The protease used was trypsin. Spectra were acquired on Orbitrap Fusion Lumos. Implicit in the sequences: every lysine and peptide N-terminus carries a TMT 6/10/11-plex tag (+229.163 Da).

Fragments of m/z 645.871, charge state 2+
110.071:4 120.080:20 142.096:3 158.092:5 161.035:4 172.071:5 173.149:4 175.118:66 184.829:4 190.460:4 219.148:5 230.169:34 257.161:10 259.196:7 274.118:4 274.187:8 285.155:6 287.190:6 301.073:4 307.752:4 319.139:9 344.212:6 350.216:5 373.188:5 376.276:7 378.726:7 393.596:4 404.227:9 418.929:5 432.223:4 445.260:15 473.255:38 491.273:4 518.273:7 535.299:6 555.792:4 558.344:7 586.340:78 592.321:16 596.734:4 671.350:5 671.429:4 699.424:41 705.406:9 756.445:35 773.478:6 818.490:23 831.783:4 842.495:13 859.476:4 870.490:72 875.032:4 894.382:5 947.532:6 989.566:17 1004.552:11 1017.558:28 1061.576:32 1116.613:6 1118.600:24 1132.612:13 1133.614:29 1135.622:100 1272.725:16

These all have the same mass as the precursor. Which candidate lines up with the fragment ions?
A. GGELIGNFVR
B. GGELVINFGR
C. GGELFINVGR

Choice A (GGELIGNFVR). Series b and y, matched ions: 16 for A, 10 for B and 12 for C.

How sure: 99%
Fragment annotation:
| m/z | ion |
|---|---|
| 175.118 | y1 |
| 274.187 | y2 |
| 535.299 | y4 |
| 592.321 | y5 |
| 705.406 | y6 |
| 818.490 | y7 |
| 947.532 | y8 |
| 1004.552 | y9 |
| 287.190 | b1 |
| 344.212 | b2 |
| 473.255 | b3 |
| 586.340 | b4 |
| 699.424 | b5 |
| 756.445 | b6 |
| 870.490 | b7 |
| 1017.558 | b8 |
| 158.092 | y1-17 |
| 257.161 | y2-17 |
| 404.227 | y3-17 |
| 518.273 | y4-17 |
| 259.196 | a1 |
| 445.260 | a3 |
| 558.344 | a4 |
| 671.429 | a5 |
| 842.495 | a7 |
| 989.566 | a8 |
| 172.071 | internal GN |
| 285.155 | internal IGN |
| 319.139 | internal GNF |
| 432.223 | internal IGNF |
| 120.080 | immonium F |
| 230.169 | tag ion |